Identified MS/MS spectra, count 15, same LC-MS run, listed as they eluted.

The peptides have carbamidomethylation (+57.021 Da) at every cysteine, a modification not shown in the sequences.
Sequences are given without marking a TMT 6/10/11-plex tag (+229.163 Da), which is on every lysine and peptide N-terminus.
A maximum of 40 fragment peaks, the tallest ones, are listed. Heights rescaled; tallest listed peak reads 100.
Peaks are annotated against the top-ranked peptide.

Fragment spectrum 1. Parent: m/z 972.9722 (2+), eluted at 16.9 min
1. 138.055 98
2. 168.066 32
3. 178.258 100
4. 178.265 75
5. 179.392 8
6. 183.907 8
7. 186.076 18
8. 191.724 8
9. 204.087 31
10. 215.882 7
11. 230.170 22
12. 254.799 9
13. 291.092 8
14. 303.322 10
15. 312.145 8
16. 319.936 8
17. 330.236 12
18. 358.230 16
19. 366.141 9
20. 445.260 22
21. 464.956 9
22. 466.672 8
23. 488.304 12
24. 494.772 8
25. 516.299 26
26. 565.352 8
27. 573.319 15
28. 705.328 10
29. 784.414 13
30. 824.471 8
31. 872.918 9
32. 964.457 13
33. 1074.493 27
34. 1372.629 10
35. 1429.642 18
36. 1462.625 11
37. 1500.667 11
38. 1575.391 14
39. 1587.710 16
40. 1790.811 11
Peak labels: 230.170 is tag ion | 330.236 is a1 | 358.230 is b1 | 445.260 is b2 | 488.304 is a3 | 516.299 is b3 | 573.319 is b4 | 705.328 is y9 | 784.414 is b6 | 964.457 is parent-NH3(2+) | 1074.493 is y14 | 1372.629 is y17 | 1429.642 is y18 | 1500.667 is y19 | 1587.710 is y20
Possible peptides:
* QSAGPNSPTGGGGGGGSGGTR, probability 90%

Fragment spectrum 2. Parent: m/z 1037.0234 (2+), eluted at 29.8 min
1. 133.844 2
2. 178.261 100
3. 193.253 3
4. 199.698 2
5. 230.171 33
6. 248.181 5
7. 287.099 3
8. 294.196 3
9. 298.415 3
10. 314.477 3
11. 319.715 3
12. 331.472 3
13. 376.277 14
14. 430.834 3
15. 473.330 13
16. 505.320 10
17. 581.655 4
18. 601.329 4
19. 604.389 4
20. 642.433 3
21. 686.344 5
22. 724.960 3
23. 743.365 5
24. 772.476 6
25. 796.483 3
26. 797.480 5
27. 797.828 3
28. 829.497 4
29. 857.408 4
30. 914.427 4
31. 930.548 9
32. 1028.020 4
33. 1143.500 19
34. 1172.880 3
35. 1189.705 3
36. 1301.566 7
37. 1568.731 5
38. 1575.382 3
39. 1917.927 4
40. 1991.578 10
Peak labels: 230.171 is tag ion | 287.099 is GGGD internal | 376.277 is y1 | 505.320 is y2 | 604.389 is y3 | 686.344 is b8 | 743.365 is b9 | 772.476 is y5 | 829.497 is y6 | 857.408 is b11 | 914.427 is b12 | 930.548 is y7 | 1028.020 is parent-H2O(2+) | 1143.500 is b15 | 1301.566 is b17 | 1568.731 is b20
Possible peptides:
* GGGGGGGGGGGGGGDTGPAVEK, probability 90%

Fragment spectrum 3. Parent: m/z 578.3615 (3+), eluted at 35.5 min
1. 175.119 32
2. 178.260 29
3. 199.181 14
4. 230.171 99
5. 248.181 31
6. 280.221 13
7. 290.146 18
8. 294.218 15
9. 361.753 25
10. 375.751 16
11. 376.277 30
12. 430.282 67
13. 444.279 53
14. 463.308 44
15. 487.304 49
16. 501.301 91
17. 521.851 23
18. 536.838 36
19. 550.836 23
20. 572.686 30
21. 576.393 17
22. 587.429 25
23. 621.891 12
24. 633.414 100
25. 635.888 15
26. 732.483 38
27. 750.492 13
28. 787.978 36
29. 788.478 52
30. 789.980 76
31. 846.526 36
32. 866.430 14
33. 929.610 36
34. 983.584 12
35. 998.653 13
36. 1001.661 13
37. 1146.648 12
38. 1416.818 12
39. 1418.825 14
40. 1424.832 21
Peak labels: 230.171 is tag ion | 294.218 is b1(2+) | 375.751 is b2(2+) | 376.277 is y1 | 444.279 is b3(2+) | 463.308 is y2 | 501.301 is b4(2+) | 550.836 is b5(2+) | 572.686 is parent-NH3(3+) | 576.393 is y3 | 587.429 is b1 | 633.414 is y4 | 635.888 is b7(2+) | 732.483 is y5 | 750.492 is b2 | 846.526 is y6 | 983.584 is y7 | 1146.648 is y8
Possible peptides:
* KYHNVGLSK, probability 99%

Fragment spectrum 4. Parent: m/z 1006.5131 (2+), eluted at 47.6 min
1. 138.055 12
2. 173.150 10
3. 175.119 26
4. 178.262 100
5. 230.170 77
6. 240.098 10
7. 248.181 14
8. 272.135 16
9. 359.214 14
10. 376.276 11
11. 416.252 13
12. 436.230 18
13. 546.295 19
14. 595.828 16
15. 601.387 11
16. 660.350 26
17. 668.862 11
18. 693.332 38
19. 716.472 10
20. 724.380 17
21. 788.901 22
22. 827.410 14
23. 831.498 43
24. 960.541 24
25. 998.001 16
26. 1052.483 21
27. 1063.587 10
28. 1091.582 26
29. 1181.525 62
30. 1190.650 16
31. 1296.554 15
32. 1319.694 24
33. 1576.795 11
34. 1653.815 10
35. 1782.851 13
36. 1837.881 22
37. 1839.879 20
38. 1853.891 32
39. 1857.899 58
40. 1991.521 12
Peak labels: 175.119 is y1 | 230.170 is tag ion | 272.135 is y2-NH3 | 359.214 is b1 | 436.230 is y3 | 595.828 is b6(2+) | 660.350 is b7(2+) | 693.332 is y5 | 716.472 is b2 | 724.380 is b8(2+) | 788.901 is b9(2+) | 827.410 is y11(2+) | 831.498 is b3 | 960.541 is b4 | 998.001 is parent-NH3(2+) | 1052.483 is y8 | 1063.587 is a5 | 1091.582 is b5 | 1181.525 is y9 | 1190.650 is b6 | 1296.554 is y10 | 1319.694 is b7 | 1576.795 is b9 | 1653.815 is y11
Possible peptides:
* EKDEMVEQEFNR, probability 99%

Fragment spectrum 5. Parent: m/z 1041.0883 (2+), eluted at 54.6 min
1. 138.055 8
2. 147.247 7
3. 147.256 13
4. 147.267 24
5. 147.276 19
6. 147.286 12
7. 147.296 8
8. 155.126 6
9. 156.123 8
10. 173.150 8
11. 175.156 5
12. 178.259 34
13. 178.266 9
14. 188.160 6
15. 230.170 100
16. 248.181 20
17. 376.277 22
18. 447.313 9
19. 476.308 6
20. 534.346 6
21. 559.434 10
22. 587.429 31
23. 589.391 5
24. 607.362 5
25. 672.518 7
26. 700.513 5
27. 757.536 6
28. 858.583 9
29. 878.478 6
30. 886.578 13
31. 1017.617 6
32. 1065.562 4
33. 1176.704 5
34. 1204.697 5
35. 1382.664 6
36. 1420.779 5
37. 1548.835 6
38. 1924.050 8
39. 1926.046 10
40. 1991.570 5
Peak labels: 230.170 is tag ion | 376.277 is y1 | 447.313 is y2 | 534.346 is y3 | 559.434 is a1 | 587.429 is b1 | 672.518 is a2 | 700.513 is b2 | 757.536 is b3 | 858.583 is a4 | 878.478 is y6 | 886.578 is b4 | 1017.617 is b5
Possible peptides:
* KLGEMWSEQSAK, probability 99%

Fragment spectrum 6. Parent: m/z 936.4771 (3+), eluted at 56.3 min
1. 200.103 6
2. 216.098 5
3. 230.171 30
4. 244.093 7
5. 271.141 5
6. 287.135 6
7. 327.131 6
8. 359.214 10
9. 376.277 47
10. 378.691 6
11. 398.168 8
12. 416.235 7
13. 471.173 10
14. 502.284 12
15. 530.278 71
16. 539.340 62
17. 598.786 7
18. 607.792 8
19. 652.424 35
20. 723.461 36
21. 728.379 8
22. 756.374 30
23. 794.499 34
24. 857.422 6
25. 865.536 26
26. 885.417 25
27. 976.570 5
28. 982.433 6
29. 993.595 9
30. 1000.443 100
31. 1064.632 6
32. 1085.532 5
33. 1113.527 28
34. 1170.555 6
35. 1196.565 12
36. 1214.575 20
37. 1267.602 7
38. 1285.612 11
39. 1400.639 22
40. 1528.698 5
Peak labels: 200.103 is AQ internal | 216.098 is TN internal | 230.171 is tag ion | 244.093 is DQ internal | 271.141 is AQA internal | 287.135 is TNA internal | 359.214 is b1 | 376.277 is y1 | 398.168 is GNPE internal | 416.235 is b2 | 471.173 is PEED internal | 502.284 is a3 | 530.278 is b3 | 539.340 is y2 | 652.424 is y3 | 723.461 is y4 | 728.379 is a5 | 756.374 is b5 | 794.499 is y5 | 857.422 is a6 | 865.536 is y6 | 885.417 is b6 | 976.570 is y7-NH3 | 982.433 is b7-H2O | 993.595 is y7 | 1000.443 is b7 | 1064.632 is y8 | 1085.532 is a8 | 1113.527 is b8 | 1196.565 is b9-H2O | 1214.575 is b9 | 1267.602 is b10-H2O | 1285.612 is b10 | 1400.639 is b11 | 1528.698 is b12
Possible peptides:
* EGNPEEDLTADQTNAQAAALYK, probability 99%

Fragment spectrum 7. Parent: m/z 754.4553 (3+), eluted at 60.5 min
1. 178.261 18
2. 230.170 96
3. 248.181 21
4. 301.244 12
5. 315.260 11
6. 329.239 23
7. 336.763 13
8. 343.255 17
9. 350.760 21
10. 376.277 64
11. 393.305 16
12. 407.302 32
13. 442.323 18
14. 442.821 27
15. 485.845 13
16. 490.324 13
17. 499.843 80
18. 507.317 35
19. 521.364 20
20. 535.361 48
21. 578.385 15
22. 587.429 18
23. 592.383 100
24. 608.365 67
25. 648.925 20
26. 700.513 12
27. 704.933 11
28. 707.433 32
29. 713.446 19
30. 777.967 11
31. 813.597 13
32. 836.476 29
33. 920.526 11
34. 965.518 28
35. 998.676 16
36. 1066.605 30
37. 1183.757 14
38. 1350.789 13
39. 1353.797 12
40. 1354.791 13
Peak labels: 230.170 is tag ion | 350.760 is b2(2+) | 376.277 is y1 | 407.302 is b3(2+) | 442.821 is b4(2+) | 499.843 is b5(2+) | 507.317 is y2 | 535.361 is b6(2+) | 587.429 is b1 | 592.383 is b7(2+) | 608.365 is y3 | 648.925 is b8(2+) | 700.513 is b2 | 704.933 is b9-NH3(2+) | 707.433 is y4 | 713.446 is b9(2+) | 777.967 is b10(2+) | 813.597 is b3 | 836.476 is y5 | 965.518 is y6 | 998.676 is b5 | 1183.757 is b7
Possible peptides:
* KLLANANLEEVTMK, probability 99%

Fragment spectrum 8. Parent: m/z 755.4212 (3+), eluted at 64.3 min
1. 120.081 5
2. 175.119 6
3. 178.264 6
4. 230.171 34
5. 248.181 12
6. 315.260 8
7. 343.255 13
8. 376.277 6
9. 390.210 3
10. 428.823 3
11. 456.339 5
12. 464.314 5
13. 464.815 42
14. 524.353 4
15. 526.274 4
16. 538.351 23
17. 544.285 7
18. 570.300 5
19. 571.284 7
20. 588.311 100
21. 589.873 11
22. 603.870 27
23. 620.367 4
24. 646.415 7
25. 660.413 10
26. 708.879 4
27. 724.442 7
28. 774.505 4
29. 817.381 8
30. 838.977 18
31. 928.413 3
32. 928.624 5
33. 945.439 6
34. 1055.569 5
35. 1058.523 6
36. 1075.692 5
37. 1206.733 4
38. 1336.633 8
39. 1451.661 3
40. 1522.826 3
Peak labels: 120.081 is imm. F | 175.119 is y1 | 230.171 is tag ion | 315.260 is a1 | 343.255 is b1 | 390.210 is y4 | 456.339 is b2 | 464.815 is b4(2+) | 538.351 is b5(2+) | 570.300 is y6-H2O | 571.284 is y6-NH3 | 588.311 is y6 | 603.870 is b6(2+) | 660.413 is b7(2+) | 724.442 is b8(2+) | 817.381 is y9 | 838.977 is b11(2+) | 928.413 is y10-NH3 | 928.624 is b4 | 945.439 is y10 | 1058.523 is y11 | 1075.692 is b5 | 1206.733 is b6 | 1336.633 is y13 | 1451.661 is y14
Possible peptides:
* IIKDFMIQGGDPTGTGR, probability 99%

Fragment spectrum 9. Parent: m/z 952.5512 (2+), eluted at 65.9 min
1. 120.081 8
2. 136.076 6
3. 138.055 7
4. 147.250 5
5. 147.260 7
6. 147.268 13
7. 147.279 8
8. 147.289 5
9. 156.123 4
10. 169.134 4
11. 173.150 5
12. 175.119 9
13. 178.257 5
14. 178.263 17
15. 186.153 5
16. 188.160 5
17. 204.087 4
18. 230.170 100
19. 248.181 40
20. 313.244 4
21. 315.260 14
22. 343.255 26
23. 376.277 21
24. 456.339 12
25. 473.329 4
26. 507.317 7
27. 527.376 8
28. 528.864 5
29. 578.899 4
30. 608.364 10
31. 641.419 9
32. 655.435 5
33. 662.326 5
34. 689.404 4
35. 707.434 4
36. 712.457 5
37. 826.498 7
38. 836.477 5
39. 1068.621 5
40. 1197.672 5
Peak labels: 230.170 is tag ion | 315.260 is a1 | 343.255 is b1 | 376.277 is y1 | 456.339 is b2 | 507.317 is y2 | 527.376 is b3 | 608.364 is y3 | 641.419 is b4 | 707.434 is y4 | 712.457 is b5 | 826.498 is b6 | 836.477 is y5 | 1068.621 is b8 | 1197.672 is b9
Possible peptides:
* LLANANLEEVTMK, probability 99%

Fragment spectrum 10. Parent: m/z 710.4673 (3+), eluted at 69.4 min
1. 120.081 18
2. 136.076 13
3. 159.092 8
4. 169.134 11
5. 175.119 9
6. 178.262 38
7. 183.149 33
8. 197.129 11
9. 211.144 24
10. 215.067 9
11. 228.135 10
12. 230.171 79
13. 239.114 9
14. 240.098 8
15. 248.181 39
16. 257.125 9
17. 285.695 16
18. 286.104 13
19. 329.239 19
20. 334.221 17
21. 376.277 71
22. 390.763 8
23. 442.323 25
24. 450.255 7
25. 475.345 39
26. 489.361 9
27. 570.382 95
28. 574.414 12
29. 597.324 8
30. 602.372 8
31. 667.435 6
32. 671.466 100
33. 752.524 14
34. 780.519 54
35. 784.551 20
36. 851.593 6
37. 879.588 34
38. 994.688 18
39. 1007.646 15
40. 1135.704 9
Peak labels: 169.134 is PV-CO internal | 183.149 is PL-CO internal | 197.129 is PV internal | 211.144 is PL internal | 228.135 is VQ internal | 230.171 is tag ion | 257.125 is QQ internal | 329.239 is b1 | 376.277 is y1 | 442.323 is b2 | 475.345 is y2 | 570.382 is b3 | 574.414 is y3 | 667.435 is b4 | 671.466 is y4 | 752.524 is a5 | 780.519 is b5 | 784.551 is y5 | 851.593 is a6 | 879.588 is b6 | 994.688 is y7 | 1007.646 is b7 | 1135.704 is b8
Possible peptides:
* VIQPLVQQPILPVVK, probability 99%

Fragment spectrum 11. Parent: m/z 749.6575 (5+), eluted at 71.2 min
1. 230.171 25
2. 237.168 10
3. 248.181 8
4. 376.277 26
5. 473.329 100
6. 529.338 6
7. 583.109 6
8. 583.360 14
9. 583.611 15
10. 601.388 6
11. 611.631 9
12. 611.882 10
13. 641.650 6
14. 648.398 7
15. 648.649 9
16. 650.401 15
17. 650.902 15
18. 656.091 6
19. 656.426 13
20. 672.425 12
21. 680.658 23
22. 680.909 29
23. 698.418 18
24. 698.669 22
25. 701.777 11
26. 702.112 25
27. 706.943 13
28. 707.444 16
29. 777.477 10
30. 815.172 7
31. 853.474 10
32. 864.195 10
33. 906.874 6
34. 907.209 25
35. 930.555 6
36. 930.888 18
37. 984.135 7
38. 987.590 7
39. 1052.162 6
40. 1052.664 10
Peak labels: 230.171 is tag ion | 237.168 is y2(2+) | 376.277 is y1 | 473.329 is y2 | 529.338 is b5(2+) | 601.388 is y3 | 650.401 is b7(2+) | 650.902 is b7(2+) M+1 | 656.091 is b11(3+) | 656.426 is b11(3+) M+1 | 672.425 is y4 | 701.777 is b12(3+) | 702.112 is b12(3+) M+1 | 706.943 is b8(2+) | 707.444 is b8(2+) M+1 | 906.874 is b17(3+) | 930.555 is b18(3+) | 930.888 is b18(3+) M+1 | 1052.162 is b12(2+) | 1052.664 is b12(2+) M+1
Possible peptides:
* EIKEVIELPVKHPELFEALGIAQPK, probability 90%

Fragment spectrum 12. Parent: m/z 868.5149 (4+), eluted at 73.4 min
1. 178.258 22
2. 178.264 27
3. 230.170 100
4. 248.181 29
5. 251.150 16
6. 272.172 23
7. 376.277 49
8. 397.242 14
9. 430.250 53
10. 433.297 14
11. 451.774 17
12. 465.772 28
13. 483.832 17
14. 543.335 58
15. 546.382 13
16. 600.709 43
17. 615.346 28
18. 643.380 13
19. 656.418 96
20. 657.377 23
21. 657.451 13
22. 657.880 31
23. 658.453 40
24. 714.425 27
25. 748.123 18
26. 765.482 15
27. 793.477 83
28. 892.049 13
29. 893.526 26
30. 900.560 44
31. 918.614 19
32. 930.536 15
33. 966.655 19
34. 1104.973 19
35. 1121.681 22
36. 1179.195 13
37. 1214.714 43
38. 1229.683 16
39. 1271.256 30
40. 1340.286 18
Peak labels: 230.170 is tag ion | 251.150 is IH internal | 376.277 is y1 | 397.242 is b5(2+) | 430.250 is b2 | 465.772 is b6(2+) | 543.335 is b3 | 600.709 is y11(3+) | 615.346 is b9(2+) | 656.418 is b4 | 748.123 is y15(3+) | 765.482 is a5 | 793.477 is b5 | 892.049 is y11-NH3(2+) | 893.526 is y19(3+) | 900.560 is y11(2+) | 918.614 is y4 | 930.536 is b6 | 1121.681 is y15(2+) | 1179.195 is y16(2+) | 1214.714 is y17(2+) | 1229.683 is b9 | 1271.256 is y18(2+)
Possible peptides:
* AEIIHHLADLLTDQREEILLANKK, probability 90%

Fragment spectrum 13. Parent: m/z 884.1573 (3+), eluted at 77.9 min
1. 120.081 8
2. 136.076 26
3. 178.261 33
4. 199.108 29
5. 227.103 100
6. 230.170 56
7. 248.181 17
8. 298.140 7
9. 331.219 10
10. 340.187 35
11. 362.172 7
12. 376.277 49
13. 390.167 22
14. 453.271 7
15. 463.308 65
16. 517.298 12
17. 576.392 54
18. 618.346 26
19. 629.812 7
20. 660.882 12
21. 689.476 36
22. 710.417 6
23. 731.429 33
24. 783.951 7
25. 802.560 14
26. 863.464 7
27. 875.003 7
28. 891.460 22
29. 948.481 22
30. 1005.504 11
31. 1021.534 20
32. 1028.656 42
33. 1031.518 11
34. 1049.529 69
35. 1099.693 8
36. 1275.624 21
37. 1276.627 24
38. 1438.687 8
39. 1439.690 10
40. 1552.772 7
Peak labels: 136.076 is imm. Y | 199.108 is TP internal | 227.103 is PE internal | 230.170 is tag ion | 298.140 is APE internal | 331.219 is b1 | 340.187 is PEI internal | 376.277 is y1 | 390.167 is PEY internal | 453.271 is PEII internal | 463.308 is y2 | 517.298 is b2 | 576.392 is y3 | 618.346 is b3 | 689.476 is y4 | 731.429 is b4 | 802.560 is y5 | 863.464 is a5 | 891.460 is b5 | 948.481 is b6 | 1021.534 is a7 | 1028.656 is y7 | 1031.518 is b7-H2O | 1049.529 is b7 | 1099.693 is y8 | 1275.624 is b9 | 1276.627 is b9 M+1 | 1438.687 is b10 | 1439.690 is b10 M+1
Possible peptides:
* TWTLCGTPEYLAPEIILSK, probability 99%

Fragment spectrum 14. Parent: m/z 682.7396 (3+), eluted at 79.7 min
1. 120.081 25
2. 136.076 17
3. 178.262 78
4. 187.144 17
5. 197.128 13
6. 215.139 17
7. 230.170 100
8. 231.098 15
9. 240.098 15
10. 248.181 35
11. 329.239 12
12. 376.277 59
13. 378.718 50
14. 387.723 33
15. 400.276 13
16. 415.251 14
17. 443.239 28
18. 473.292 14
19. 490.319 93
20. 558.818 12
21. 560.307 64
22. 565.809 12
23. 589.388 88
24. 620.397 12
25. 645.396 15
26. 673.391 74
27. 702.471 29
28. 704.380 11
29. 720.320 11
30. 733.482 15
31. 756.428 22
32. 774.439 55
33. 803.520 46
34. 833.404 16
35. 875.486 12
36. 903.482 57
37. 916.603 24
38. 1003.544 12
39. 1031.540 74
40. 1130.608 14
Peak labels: 187.144 is IT-CO internal | 197.128 is IT-H2O internal | 215.139 is IT internal | 230.170 is tag ion | 231.098 is TE internal | 329.239 is b1 | 376.277 is y1 | 400.276 is b2 | 473.292 is y2-NH3 | 490.319 is y2 | 560.307 is b3 | 589.388 is y3 | 645.396 is a4 | 673.391 is b4 | 702.471 is y4 | 756.428 is b5-H2O | 774.439 is b5 | 803.520 is y5 | 875.486 is a6 | 903.482 is b6 | 916.603 is y6 | 1003.544 is a7 | 1031.540 is b7 | 1130.608 is b8
Possible peptides:
* VACITEQVLTLVNK, probability 99%

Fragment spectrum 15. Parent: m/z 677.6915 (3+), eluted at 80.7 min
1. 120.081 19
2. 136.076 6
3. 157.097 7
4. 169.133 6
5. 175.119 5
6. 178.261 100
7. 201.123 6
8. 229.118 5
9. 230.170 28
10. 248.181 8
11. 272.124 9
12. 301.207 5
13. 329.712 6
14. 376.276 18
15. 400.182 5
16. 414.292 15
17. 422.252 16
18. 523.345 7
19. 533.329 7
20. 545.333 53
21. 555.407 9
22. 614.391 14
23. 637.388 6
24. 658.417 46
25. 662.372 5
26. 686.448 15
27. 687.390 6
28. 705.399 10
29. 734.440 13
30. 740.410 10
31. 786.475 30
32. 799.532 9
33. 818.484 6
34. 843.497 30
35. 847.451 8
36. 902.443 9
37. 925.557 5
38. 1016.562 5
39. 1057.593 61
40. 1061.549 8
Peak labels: 120.081 is imm. F | 175.119 is y1 | 230.170 is tag ion | 533.329 is b3 | 662.372 is b4 | 740.410 is y6 | 847.451 is b6 | 1061.549 is b8
Possible peptides:
* FGVEQGVDMVFASFIR, probability 90%

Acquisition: The sample originates from Cricetulus griseus. Digest: trypsin. MS2 spectra: HCD, acquired on Orbitrap Fusion Lumos.